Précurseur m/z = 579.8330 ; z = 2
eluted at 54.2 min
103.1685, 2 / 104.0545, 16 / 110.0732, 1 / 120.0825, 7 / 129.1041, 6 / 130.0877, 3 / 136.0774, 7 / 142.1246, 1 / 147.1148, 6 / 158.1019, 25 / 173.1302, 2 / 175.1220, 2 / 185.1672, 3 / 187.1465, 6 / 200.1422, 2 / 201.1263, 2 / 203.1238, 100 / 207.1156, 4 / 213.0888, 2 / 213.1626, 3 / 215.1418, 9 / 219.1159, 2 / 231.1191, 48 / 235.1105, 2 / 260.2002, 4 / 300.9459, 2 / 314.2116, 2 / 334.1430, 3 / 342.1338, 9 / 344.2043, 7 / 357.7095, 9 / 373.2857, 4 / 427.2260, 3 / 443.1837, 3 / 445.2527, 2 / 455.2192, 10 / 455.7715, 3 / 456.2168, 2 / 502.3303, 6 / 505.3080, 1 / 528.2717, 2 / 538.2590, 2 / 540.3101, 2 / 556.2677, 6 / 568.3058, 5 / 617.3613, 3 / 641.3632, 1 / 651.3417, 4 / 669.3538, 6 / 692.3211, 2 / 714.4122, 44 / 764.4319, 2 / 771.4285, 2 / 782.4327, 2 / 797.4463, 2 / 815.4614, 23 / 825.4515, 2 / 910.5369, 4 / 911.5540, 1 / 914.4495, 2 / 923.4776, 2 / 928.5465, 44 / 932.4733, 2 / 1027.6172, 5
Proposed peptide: MVLTPDEILK
Probability: 99%
Next best: nothing close
Calculated mass: 1157.6366 Da | Error: +12.8 ppm | Bond coverage: 9 of 9 | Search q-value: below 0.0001
Fragment annotation: 203.1238 is a2, 231.1191 is b2, 714.4122 is y6, 928.5465 is y8, 815.4614 is y7, 104.0545 is M immonium, 455.2192 is internal PDEI, 357.7095 is y6²⁺, 342.1338 is internal PDE, 215.1418 is internal LT, 344.2043 is b3, 187.1465 is internal LT-CO, 502.3303 is y4, 147.1148 is y1, 129.1041 is y1-H2O, 568.3058 is internal PDEIL, 1027.6172 is y9, 910.5369 is y8-H2O, 373.2857 is y3, 260.2002 is y2, 427.2260 is internal LTPD, 455.7715 is y8-H2O²⁺, 443.1837 is internal TPDE, 617.3613 is y5, 185.1672 is internal VL-CO, 213.1626 is internal VL, 130.0877 is y1-NH3, 445.2527 is b4, 213.0888 is internal PD, 314.2116 is internal VLT, 797.4463 is y7-H2O, 505.3080 is y9-H2O²⁺

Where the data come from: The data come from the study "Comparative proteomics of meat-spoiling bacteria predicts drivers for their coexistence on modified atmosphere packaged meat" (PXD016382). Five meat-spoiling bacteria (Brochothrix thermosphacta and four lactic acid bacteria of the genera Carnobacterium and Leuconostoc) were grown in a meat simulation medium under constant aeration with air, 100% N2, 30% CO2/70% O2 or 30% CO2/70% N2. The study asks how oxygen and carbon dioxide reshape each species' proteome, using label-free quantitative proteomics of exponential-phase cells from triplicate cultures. The sample: material: bacterial cells; medium: meat simulation medium; time: exponential growth phase. The protease used was trypsin. Instrument and fragmentation method: Q Exactive HF-X, HCD.